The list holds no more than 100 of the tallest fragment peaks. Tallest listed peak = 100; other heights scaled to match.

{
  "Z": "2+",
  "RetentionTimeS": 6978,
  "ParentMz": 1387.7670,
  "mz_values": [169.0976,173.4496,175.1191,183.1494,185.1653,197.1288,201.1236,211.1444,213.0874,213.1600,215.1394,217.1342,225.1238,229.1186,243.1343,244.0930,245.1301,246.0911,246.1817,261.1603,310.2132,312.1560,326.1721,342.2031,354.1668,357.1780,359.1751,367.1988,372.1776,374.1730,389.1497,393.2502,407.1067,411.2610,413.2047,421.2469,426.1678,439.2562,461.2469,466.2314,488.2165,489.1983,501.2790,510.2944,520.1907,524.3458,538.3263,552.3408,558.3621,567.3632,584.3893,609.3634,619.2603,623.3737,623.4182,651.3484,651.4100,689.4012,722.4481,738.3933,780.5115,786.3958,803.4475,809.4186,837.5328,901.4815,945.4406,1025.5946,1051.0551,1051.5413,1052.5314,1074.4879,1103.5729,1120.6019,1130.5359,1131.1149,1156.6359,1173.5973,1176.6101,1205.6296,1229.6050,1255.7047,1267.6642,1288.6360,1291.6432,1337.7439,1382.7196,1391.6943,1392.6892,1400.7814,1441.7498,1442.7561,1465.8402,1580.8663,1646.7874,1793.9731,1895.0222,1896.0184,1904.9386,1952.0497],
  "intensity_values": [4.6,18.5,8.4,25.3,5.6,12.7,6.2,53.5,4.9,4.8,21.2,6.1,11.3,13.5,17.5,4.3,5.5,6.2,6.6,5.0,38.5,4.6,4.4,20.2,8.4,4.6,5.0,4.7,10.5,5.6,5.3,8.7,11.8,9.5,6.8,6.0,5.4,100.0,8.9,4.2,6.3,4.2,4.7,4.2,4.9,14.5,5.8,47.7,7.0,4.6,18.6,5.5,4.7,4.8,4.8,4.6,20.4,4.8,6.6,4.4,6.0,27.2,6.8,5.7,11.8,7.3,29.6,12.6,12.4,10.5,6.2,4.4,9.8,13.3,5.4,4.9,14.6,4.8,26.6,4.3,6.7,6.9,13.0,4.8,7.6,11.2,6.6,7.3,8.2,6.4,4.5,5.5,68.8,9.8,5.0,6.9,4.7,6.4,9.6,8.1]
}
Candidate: PLVEIVATGTGGVDPLVMGMGPVPAIRK
Reliability: very high
Modifications: none
Formula: C124H212N32O35S2
Monoisotopic mass: 2773.5234 Da
Precursor mass error: -1.4 ppm
Backbone bonds with an ion: 17 of 27
Measured neutral mass: 2773.519 Da
Peak annotations: b4 at 439.2562, y14 at 1465.8402, b2 at 211.1444, b5 at 552.3408, b3 at 310.2132, a2 at 183.1494, int EI-CO at 215.1394, b6 at 651.4100, int LVE at 342.2031, y5 at 584.3893, int EI at 243.1343, y11 at 1156.6359, a5 at 524.3458, int VE at 229.1186, int PV at 197.1288, y10 at 1025.5946, y8 at 837.5328, int EI-H2O at 225.1238, y15 at 1580.8663, a4 at 411.2610, y20 at 1952.0497, y12 at 1255.7047, y18 at 1793.9731, b7 at 722.4481, y19 isotope at 1896.0184, int GMG at 246.0911, int VE-CO at 201.1236, y7 at 780.5115, b4-H2O at 421.2469, int LV-CO at 185.1653, int DP at 213.0874, a6 at 623.4182, int LV at 213.1600, y19 at 1895.0222, y5-NH3 at 567.3632, int VDP at 312.1560, int PA at 169.0976, int DPL at 326.1721

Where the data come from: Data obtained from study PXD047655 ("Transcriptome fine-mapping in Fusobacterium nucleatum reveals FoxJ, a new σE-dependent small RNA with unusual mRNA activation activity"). The sample derives from Fusobacterium nucleatum subsp. nucleatum ATCC 23726. Sample conditions: strain: ATCC 23726; material: cells; genome: NZ_CP028109.1. Protein digestion was performed with trypsin. Instrument and fragmentation method: Orbitrap Fusion, HCD.